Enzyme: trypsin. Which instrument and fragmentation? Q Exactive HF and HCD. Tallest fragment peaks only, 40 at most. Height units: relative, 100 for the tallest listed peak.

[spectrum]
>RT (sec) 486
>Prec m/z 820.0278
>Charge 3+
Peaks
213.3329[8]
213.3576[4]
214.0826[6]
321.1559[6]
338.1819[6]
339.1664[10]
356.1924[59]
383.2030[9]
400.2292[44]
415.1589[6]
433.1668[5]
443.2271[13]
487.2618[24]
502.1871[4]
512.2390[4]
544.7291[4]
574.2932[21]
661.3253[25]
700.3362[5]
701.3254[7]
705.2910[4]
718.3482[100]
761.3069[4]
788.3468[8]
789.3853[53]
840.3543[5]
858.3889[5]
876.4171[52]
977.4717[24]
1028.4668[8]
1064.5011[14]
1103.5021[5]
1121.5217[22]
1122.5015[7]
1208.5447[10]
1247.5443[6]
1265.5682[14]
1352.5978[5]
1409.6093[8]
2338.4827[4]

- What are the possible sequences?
  NAK(+42.01)SSGNSSSSGSGSGSTSAGSSSPGAR
Match probability: 0.90
Not ruled out: (+42.01)-NAKSSGNSSSSGSGSGSTSAGSSSPGAR - 0.05

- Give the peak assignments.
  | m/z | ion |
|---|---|
| 400.23 | y4 |
| 487.26 | y5 |
| 574.29 | y6 |
| 661.33 | y7 |
| 718.35 | y8 |
| 789.39 | y9 |
| 876.42 | y10 |
| 977.47 | y11 |
| 1064.50 | y12 |
| 1121.52 | y13 |
| 1208.54 | y14 |
| 1265.57 | y15 |
| 1352.60 | y16 |
| 1409.61 | y17 |
| 356.19 | b3 |
| 443.23 | b4 |
| 701.33 | b7 |
| 788.35 | b8 |
| 383.20 | y4-NH3 |
| 700.34 | y8-H2O |
| 1103.50 | y13-H2O |
| 1247.54 | y15-H2O |
| 338.18 | b3-H2O |
| 339.17 | b3-NH3 |
| 512.24 | b5-H2O |
| 544.73 | b12-H2O++ |

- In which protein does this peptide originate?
  Aspartyl/asparaginyl beta-hydroxylase (ASPH, Q12797), residues 6 to 33.

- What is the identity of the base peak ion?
  Assignment for m/z 718.3482: y8, i.e. the last 8 residues (GSSSPGAR), charge 1+.

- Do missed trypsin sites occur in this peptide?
  None.